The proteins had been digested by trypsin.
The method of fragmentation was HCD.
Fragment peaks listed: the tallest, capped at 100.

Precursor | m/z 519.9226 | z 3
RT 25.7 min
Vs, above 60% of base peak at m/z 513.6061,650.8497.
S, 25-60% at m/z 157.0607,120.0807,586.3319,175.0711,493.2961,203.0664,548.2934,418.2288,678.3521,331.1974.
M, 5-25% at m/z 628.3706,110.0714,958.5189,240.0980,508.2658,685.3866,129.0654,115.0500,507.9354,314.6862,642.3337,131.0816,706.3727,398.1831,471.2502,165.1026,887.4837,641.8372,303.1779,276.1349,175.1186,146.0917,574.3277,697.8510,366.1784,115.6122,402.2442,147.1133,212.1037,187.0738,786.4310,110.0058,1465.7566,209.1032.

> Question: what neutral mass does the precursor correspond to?
The value is 1556.746 Da, the product of (m/z − 1.00728) and 3.

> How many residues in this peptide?
A total of 15 residues.

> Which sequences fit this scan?
SDPYHATTGPLSPSK
Estimated probability: 99%
Alternatives: none

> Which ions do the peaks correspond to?
H immonium	110.07
y(1)	147.11
a(2)	175.07
b(2)	203.07
y(6)^2	314.69
y(3)	331.20
PYH internal	398.18
y(4)	418.23
y(10)-NH3^2	471.25
y(11)^2	548.29
y(6)	628.37
y(13)^2	678.35
y(7)	685.39
y(8)	786.43
y(9)	887.48
y(10)	958.52

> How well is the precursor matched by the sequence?
The mass error is -0.7 ppm, as the calculated m/z is 519.9230.

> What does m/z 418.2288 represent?
m/z 418.2288, ion y(4), the last 4 residues (SPSK), charge 1+.

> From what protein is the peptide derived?
Gap junction alpha-1 protein (Gja1, P23242, Mus musculus), residues 244 to 258.

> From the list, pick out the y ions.
y1, y3, y4, y6, y7, y8, y9, y10, y11 and y13.